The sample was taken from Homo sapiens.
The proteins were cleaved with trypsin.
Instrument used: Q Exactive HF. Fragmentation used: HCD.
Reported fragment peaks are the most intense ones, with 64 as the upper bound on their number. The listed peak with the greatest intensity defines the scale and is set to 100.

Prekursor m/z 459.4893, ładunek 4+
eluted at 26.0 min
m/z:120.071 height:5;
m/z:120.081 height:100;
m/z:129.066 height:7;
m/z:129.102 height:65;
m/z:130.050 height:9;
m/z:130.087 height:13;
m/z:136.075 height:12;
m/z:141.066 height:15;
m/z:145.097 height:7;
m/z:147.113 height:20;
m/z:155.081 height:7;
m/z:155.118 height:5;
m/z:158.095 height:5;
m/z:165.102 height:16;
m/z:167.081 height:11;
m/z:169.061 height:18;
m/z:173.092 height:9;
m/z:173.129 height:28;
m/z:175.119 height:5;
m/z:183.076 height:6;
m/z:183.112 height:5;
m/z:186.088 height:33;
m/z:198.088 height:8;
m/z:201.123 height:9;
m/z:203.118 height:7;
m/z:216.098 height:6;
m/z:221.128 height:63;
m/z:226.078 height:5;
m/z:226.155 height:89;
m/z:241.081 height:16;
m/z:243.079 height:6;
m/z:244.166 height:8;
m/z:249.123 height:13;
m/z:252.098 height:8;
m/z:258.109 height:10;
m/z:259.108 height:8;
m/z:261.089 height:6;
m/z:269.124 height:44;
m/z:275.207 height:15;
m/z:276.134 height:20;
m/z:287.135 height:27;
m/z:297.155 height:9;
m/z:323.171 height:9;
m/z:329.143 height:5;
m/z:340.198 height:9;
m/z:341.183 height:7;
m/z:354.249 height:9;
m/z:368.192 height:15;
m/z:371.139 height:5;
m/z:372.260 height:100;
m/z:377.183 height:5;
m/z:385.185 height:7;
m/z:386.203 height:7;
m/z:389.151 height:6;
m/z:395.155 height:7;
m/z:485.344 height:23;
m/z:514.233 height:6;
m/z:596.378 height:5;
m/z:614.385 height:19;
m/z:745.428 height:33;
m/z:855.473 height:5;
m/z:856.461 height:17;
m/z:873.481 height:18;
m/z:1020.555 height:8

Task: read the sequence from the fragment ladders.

At charge 4+, a precursor m/z of 459.4893 gives a neutral mass of 1833.928 Da.

y series | from C-terminus | start H2O + H+ (19.018):
y1 147.113: +128.095 = K
y2 275.207: +128.094 = K
y3 372.260: +97.053 = P
y4 485.344: +113.084 = L/I
y5 614.385: +129.041 = E
y6 745.428: +131.043 = M
y7 873.481: +128.053 = Q
y8 1020.555: +147.074 = F
What remains between the final y ion and the whole peptide (MH+)? 814.38 = residues left unassigned

b ladder, starting at 1.007 for a proton, read from the N-terminus:
b2 186.088: +185.081 = possibly A + N, or G + Q (order not shown)
b3 287.135: +101.047 = T
b4 386.203: +99.068 = V

Across the two ladders, b 386.203 to the complement of y 1020.555: 429.18 = residues left unassigned

That gives <gap 185.081>TV<gap 429.18>FQMELPKK; these steps do not settle the rest. Leu and Ile weigh the same, so both are written L.

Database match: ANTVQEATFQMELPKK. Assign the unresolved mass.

AN weighs 185.080, for the gap of 185.081.
QEAT weighs 429.186, for the gap of 429.18.
The peptide's calculated mass is 1833.929 Da.

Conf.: near certain, 99%
Ions assigned: 120.081 immonium F, 129.102 y1-H2O, 130.087 y1-NH3, 145.097 internal-AT-CO, 147.113 y1, 155.081 internal-AT-H2O, 158.095 a2, 169.061 b2-NH3, 173.092 internal-AT, 173.129 internal-TV-CO, 183.112 internal-TV-H2O, 186.088 b2, 198.088 internal-NT-H2O, 201.123 internal-TV, 216.098 internal-NT, 221.128 internal-TF-CO, 226.155 internal-PK, 243.079 internal-ME-H2O, 249.123 internal-TF, 258.109 internal-QE, 261.089 internal-ME, 269.124 b3-H2O, 275.207 y2, 276.134 internal-FQ, 287.135 b3, 329.143 internal-QEA, 354.249 y3-H2O, 368.192 b4-H2O, 371.139 internal-QME-H2O, 372.260 y3, 377.183 internal-TFQ, 386.203 b4, 389.151 internal-QME, 485.344 y4, 596.378 y5-H2O, 614.385 y5, 745.428 y6, 855.473 y7-H2O, 856.461 y7-NH3, 873.481 y7, 1020.555 y8